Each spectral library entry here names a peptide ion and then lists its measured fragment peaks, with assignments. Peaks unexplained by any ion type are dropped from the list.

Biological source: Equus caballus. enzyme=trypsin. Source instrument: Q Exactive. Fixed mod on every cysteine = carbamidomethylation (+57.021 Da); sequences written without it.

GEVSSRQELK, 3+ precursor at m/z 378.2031
ion at 102.055, 70 [Imm-E];
ion at 129.102, 55 [y1-18];
ion at 130.086, 61 [y1-17];
ion at 147.112, 63 [y1];
ion at 159.076, 100 [a2];
ion at 159.113, 11 [int(VS-28)];
ion at 187.071, 41 [b2];
ion at 187.107, 6 [int(VS)];
ion at 260.196, 25 [y2];
ion at 331.172, 10 [int(SSR)];
ion at 380.719, 9 [y6^2+];
ion at 424.234, 28 [y7^2+];
ion at 459.229, 8 [int(SSRQ)];
ion at 473.768, 6 [y8^2+];
ion at 501.239, 6 [int(SRQE)];
ion at 760.428, 9 [y6];
ion at 830.438, 8 [y7-17];
ion at 847.462, 22 [y7]
How sure: almost certain

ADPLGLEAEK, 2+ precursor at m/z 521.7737
ion at 102.055, 22 [Imm-E];
ion at 129.102, 91 [y1-18];
ion at 130.086, 46 [y1-17];
ion at 147.112, 76 [y1];
ion at 159.076, 33 [a2];
ion at 187.071, 24 [b2];
ion at 258.144, 20 [y2-18];
ion at 268.165, 24 [int(PLG)];
ion at 276.155, 20 [y2];
ion at 300.155, 19 [int(GLE)];
ion at 347.192, 36 [y3];
ion at 428.742, 21 [y8^2+];
ion at 476.234, 20 [y4];
ion at 646.339, 100 [y6];
ion at 759.423, 59 [y7]
How sure: almost certain

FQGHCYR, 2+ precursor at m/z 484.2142
ion at 101.071, 3 [Imm-Q];
ion at 110.071, 22 [Imm-H];
ion at 112.087, 2 [Imm-R-17];
ion at 120.081, 100 [Imm-F];
ion at 136.075, 11 [Imm-Y];
ion at 158.092, 4 [y1-17];
ion at 167.092, 5 [int(GH-28)];
ion at 175.119, 14 [y1];
ion at 195.087, 9 [int(GH)];
ion at 259.107, 5 [b2-17];
ion at 276.134, 4 [b2];
ion at 318.139, 9 [y4^2+];
ion at 338.181, 7 [y2];
ion at 346.650, 3 [y5^2+];
ion at 355.117, 7 [int(GHC)];
ion at 402.165, 10 [y6-17^2+];
ion at 481.186, 4 [y3-17];
ion at 498.212, 17 [y3];
ion at 635.270, 7 [y4];
ion at 692.291, 30 [y5];
ion at 803.323, 4 [y6-17];
ion at 820.349, 4 [y6]
How sure: almost certain